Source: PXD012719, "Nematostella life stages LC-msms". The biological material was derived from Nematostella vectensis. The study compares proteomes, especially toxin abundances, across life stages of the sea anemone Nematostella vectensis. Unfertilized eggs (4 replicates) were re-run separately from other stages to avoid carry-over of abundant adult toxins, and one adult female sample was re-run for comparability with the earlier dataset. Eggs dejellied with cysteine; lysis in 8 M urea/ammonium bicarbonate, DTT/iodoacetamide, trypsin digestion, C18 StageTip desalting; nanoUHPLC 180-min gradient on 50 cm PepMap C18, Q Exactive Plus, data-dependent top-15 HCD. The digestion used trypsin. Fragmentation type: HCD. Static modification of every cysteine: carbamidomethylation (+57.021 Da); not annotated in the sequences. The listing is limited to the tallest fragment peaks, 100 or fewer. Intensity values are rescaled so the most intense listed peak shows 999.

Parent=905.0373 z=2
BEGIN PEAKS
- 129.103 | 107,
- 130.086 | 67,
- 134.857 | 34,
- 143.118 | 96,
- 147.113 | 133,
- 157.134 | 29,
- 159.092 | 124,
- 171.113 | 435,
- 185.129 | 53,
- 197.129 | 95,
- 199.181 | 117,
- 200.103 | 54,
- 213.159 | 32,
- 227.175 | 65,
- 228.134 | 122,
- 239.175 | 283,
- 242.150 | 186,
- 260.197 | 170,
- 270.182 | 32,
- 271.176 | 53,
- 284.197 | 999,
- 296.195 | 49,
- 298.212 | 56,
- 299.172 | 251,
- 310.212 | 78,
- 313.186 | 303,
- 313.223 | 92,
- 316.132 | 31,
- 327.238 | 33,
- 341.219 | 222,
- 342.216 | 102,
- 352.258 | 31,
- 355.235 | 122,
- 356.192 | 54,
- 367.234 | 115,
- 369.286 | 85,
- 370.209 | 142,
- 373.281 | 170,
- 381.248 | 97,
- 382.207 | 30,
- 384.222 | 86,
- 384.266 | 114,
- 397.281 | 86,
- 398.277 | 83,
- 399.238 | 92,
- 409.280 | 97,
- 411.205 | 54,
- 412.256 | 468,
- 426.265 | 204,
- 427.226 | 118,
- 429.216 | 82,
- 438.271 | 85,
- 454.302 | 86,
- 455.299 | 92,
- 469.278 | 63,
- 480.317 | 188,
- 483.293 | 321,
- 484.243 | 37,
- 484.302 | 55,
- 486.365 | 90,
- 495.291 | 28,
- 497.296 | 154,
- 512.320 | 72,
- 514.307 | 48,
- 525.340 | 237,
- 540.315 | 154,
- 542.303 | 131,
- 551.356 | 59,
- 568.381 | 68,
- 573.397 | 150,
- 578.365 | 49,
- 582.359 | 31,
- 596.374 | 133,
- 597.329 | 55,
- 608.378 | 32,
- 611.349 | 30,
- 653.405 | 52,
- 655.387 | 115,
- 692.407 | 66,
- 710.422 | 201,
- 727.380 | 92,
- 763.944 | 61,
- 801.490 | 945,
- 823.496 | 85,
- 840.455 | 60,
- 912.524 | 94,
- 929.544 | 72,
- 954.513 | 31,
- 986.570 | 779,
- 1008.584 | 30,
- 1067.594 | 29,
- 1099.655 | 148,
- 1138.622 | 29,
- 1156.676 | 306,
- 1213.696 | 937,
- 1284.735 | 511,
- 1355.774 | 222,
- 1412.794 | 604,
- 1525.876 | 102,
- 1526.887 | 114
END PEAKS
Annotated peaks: 147.113 -> y1+ +K; 260.197 -> y2+ +L; 373.281 -> y3+ +L; 486.365 -> y4+ +L; 573.397 -> y5+ +S; 801.490 -> y7+ +PM; 929.544 -> y8+ +Q; 986.570 -> y9+ +G; 1099.655 -> y10+ +I; 1156.676 -> y11+ +G; 1213.696 -> y12+ +G; 1284.735 -> y13+ +A; 1355.774 -> y14+ +A; 1412.794 -> y15+ +G; 1525.876 -> y16+ +L; 171.113 -> b2+ +VA; 284.197 -> b3+ +I; 397.281 -> b4+ +L; 454.302 -> b5+ +G; 525.340 -> b6+ +A; 596.374 -> b7+ +A; 710.422 -> b9+ +GG; 823.496 -> b10+ +I; 1008.584 -> b12+ +GQ; 129.103 -> y1-H2O+; 130.086 -> y1-NH3+; 912.524 -> y8-NH3+; 578.365 -> b7-H2O+; 692.407 -> b9-H2O+; 143.118 -> a2+; 369.286 -> a4+; 568.381 -> a7+; 157.134 -> internal AI-CO; 185.129 -> internal AI; 199.181 -> internal IL-CO; 200.103 -> internal GAA; 227.175 -> internal IL; 228.134 -> internal GGI; 242.150 -> internal LGA; 298.212 -> internal AIL; 299.172 -> internal IGQ; 313.186 -> internal LGAA; 316.132 -> internal PMS; 355.235 -> internal AILG; 356.192 -> internal GIGQ; 429.216 -> internal PMSL; 542.303 -> internal PMSLL; 655.387 -> internal PMSLLL; 1526.887 -> y16+ M+1
Putative peptide: VAILGAAGGIGQPMSLLLK
Conf.: very high, 99%
Modified residues: none
Formula: C82H145N21O22S
Cleavages seen: 16 of 18
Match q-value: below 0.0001
From protein: Malate dehydrogenase (NEMVEDRAFT_v1g248519, A7T1J0)
Protein positions: 32-50
Protein's organism: Nematostella vectensis
Observed mass: 1808.060 Da
Order taken from the database: V1-A2, P13-M14